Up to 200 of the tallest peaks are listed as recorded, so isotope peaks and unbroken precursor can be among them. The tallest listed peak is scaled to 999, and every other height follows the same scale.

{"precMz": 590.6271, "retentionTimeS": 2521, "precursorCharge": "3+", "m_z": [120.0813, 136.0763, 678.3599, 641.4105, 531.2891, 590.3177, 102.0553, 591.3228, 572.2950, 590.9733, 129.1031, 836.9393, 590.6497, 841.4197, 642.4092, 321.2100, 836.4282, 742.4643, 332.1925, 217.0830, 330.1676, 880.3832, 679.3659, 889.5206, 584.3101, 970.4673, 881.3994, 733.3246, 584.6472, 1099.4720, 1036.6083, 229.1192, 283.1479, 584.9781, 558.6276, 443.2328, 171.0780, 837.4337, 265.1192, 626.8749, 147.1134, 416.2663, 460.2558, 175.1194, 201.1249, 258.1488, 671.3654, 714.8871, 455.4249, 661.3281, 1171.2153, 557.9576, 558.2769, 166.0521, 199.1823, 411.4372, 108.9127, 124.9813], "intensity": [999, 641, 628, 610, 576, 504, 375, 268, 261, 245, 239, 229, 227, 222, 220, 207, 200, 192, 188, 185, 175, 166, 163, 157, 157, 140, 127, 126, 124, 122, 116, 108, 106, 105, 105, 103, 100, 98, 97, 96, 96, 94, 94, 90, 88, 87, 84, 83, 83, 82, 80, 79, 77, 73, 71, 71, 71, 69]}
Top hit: TDILEVEEYFAQGQK [very strong, 99%]
Mass error: +4.2 ppm
Explained intensity: 49%
Backbone bonds with an ion: 11 of 14
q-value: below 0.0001
From protein: Adenylosuccinate lyase (SAMN02745219_02436, A0A1M6IVM6)
Position in protein: 246-260
Order not fixed by the main ion series: T1-D2, L4-E5, G13-Q14
Matched peaks: E immonium = 102.06 | F immonium = 120.08 | y1-H2O = 129.10 | Y immonium = 136.08 | y1 = 147.11 | internal-DI-CO = 201.12 | b2 = 217.08 | internal-DI = 229.12 | y2-NH3 = 258.15 | b3 = 330.17 | y3 = 332.19 | y4 = 460.26 | y5 = 531.29 | b5 = 572.30 | y6-NH3 = 661.33 | b6 = 671.37 | y6 = 678.36 | y6+i = 679.37 | y7 = 841.42 | y8 = 970.47

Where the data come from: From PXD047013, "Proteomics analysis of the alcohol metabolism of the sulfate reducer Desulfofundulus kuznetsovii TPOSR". The biological source of the sample is Desulfofundulus sp. TPOSR. Recorded for this sample: strain: TPOSR (DSM 110707); genome: GCF_011393055.1; material: cells; treatment: lactate (20 mM) as electron donor; time: mid-exponential phase. The enzyme used for digestion was trypsin. How were the spectra acquired? On Orbitrap Exploris 480, using HCD.